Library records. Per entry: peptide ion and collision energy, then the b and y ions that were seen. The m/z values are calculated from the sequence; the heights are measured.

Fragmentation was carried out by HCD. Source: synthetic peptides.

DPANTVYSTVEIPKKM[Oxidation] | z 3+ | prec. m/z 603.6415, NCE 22
* 166.053,31.98 [y1]
* 213.087,37.82 [b2]
* 260.152,6.14 [y4²⁺]
* 284.124,47.75 [b3]
* 294.148,2.70 [y2]
* 316.694,9.85 [y5²⁺]
* 381.215,4.19 [y6²⁺]
* 398.167,31.86 [b4]
* 430.749,9.51 [y7²⁺]
* 499.215,17.37 [b5]
* 519.296,61.67 [y4]
* 524.789,15.36 [y9²⁺]
* 606.321,68.85 [y10²⁺]
* 632.380,11.74 [y5]
* 655.855,60.30 [y11²⁺]
* 706.379,70.51 [y12²⁺]
* 761.423,25.44 [y6]
* 763.400,100.00 [y13²⁺]
* 798.919,67.48 [y14²⁺]
* 848.378,4.43 [b8]
* 860.491,4.87 [y7]
* 949.426,4.77 [b9]
* 1177.537,8.29 [b11]

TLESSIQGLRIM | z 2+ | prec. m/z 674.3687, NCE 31
* 150.058,3.19 [y1]
* 215.139,88.13 [b2]
* 263.142,8.94 [y2]
* 344.182,24.10 [b3]
* 359.207,1.99 [y6²⁺]
* 415.749,0.73 [y7²⁺]
* 419.243,32.76 [y3]
* 431.214,6.36 [b4]
* 518.246,4.77 [b5]
* 532.328,9.09 [y4]
* 543.301,5.60 [b10²⁺]
* 567.303,2.53 [y10²⁺]
* 589.349,69.73 [y5]
* 631.330,1.93 [b6]
* 717.408,81.59 [y6]
* 759.388,0.69 [b7]
* 816.410,1.57 [b8]
* 830.492,33.81 [y7]
* 917.524,38.57 [y8]
* 1004.556,80.96 [y9]
* 1085.595,11.44 [b10]
* 1133.598,100.00 [y10]
* 1246.682,1.65 [y11]

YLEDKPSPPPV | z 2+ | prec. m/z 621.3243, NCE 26
* 118.086,0.40 [y1]
* 215.139,22.35 [y2]
* 277.155,44.56 [b2]
* 312.192,28.91 [y3]
* 406.197,7.58 [b3]
* 409.245,36.38 [y4]
* 465.732,14.92 [b8²⁺]
* 483.251,1.01 [y9²⁺]
* 496.277,0.85 [y5]
* 514.258,19.89 [b9²⁺]
* 521.224,3.62 [b4]
* 539.793,5.05 [y10²⁺]
* 562.785,5.38 [b10²⁺]
* 593.329,6.60 [y6]
* 649.319,4.23 [b5]
* 721.424,6.06 [y7]
* 746.372,2.48 [b6]
* 833.404,18.98 [b7]
* 836.451,22.02 [y8]
* 930.457,13.59 [b8]
* 965.494,100.00 [y9]
* 1027.510,10.83 [b9]
* 1078.578,12.77 [y10]

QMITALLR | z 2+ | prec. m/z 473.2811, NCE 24
* 175.119,6.70 [y1]
* 260.106,15.59 [b2]
* 287.190,5.96 [y5²⁺]
* 288.203,16.83 [y2]
* 343.732,9.55 [y6²⁺]
* 373.190,6.20 [b3]
* 401.287,26.27 [y3]
* 472.324,44.21 [y4]
* 573.372,100.00 [y5]
* 686.456,61.91 [y6]
* 817.496,6.06 [y7]

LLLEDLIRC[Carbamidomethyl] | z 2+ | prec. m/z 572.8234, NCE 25
* 179.048,7.50 [y1]
* 227.175,56.15 [b2]
* 335.150,13.37 [y2]
* 340.259,9.99 [b3]
* 448.234,10.83 [y3]
* 459.739,20.12 [y7²⁺]
* 469.302,4.93 [b4]
* 483.803,2.68 [b8²⁺]
* 516.281,3.59 [y8²⁺]
* 561.318,9.16 [y4]
* 584.329,4.72 [b5]
* 676.345,31.57 [y5]
* 697.413,4.23 [b6]
* 805.387,49.22 [y6]
* 810.497,2.24 [b7]
* 918.471,100.00 [y7]
* 966.598,7.12 [b8]
* 1031.555,9.80 [y8]

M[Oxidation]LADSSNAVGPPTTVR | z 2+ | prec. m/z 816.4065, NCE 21
* 175.119,7.17 [y1]
* 261.127,15.12 [b2]
* 274.187,2.13 [y2]
* 332.164,12.08 [b3]
* 375.235,4.20 [y3]
* 447.191,10.33 [b4]
* 476.283,0.64 [y4]
* 534.223,4.66 [b5]
* 573.336,3.10 [y5]
* 621.255,2.89 [b6]
* 650.828,0.44 [y13²⁺]
* 670.388,40.62 [y6]
* 686.347,3.20 [y14²⁺]
* 727.410,100.00 [y7]
* 735.298,3.88 [b7]
* 742.889,0.53 [y15²⁺]
* 806.335,16.92 [b8]
* 826.478,26.90 [y8]
* 897.515,9.34 [y9]
* 905.403,34.55 [b9]
* 962.425,15.20 [b10]
* 1011.558,8.29 [y10]
* 1059.478,0.80 [b11]
* 1098.590,7.62 [y11]
* 1185.622,9.04 [y12]
* 1257.578,1.68 [b13]
* 1300.649,13.95 [y13]
* 1358.626,0.78 [b14]
* 1371.686,10.63 [y14]
* 1457.694,2.84 [b15]
* 1484.770,0.48 [y15]

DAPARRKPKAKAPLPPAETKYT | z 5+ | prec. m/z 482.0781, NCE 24
* 120.066,4.04 [y1]
* 187.071,1.57 [b2]
* 256.639,0.70 [y4²⁺]
* 283.129,1.41 [y2]
* 405.206,5.05 [y7²⁺]
* 407.251,1.45 [b11³⁺]
* 411.224,2.54 [y3]
* 430.930,1.82 [b12³⁺]
* 453.732,19.04 [y8²⁺]
* 463.281,4.53 [b13³⁺]
* 500.976,100.00 [b14³⁺]
* 512.271,10.38 [y4]
* 533.326,20.79 [b15³⁺]
* 580.673,1.01 [y16³⁺]
* 589.356,18.60 [b17³⁺]
* 632.371,2.03 [b18³⁺]
* 632.707,2.83 [y17³⁺]
* 641.314,16.48 [y5]
* 645.891,2.08 [b12²⁺]
* 712.351,14.00 [y6]
* 750.960,1.71 [b14²⁺]
* 809.404,21.91 [y7]
* 906.457,1.24 [y8]

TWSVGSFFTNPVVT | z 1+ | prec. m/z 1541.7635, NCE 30
* 219.134,18.44 [y2]
* 288.134,40.53 [b2]
* 375.166,45.00 [b3]
* 415.255,100.00 [y4]
* 474.235,11.33 [b4]
* 529.298,15.60 [y5]
* 618.288,15.89 [b6]
* 765.357,19.65 [b7]
* 912.425,12.71 [b8]
* 1127.516,14.69 [b10]

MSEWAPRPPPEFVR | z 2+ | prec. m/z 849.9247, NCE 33
* 175.119,58.89 [y1]
* 219.080,5.89 [b2]
* 274.187,4.08 [y2]
* 348.122,24.87 [b3]
* 421.256,33.45 [y3]
* 478.226,2.20 [b8²⁺]
* 534.202,12.15 [b4]
* 547.809,15.97 [y9²⁺]
* 583.327,9.16 [y10²⁺]
* 605.239,17.47 [b5]
* 639.800,1.62 [b11²⁺]
* 647.351,5.69 [y5]
* 676.367,77.98 [y11²⁺]
* 740.888,5.47 [y12²⁺]
* 744.404,5.69 [y6]
* 784.404,3.89 [y13²⁺]
* 841.457,100.00 [y7]
* 858.393,33.18 [b7]
* 1094.611,3.27 [y9]
* 1278.594,26.83 [b11]
* 1425.662,8.77 [b12]
* 1524.730,12.62 [b13]

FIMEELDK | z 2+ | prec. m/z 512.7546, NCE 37
* 147.113,35.06 [y1]
* 261.160,21.70 [b2]
* 262.140,45.53 [y2]
* 375.224,38.40 [y3]
* 504.266,24.93 [y4]
* 633.309,23.86 [y5]
* 764.349,100.00 [y6]
* 877.434,12.65 [y7]

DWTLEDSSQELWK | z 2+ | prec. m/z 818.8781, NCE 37
* 147.113,97.95 [y1]
* 302.114,100.00 [b2]
* 333.192,89.50 [y2]
* 403.161,22.23 [b3]
* 446.276,39.65 [y3]
* 575.319,37.18 [y4]
* 877.441,31.03 [y7]
* 992.468,33.13 [y8]
* 1121.511,44.70 [y9]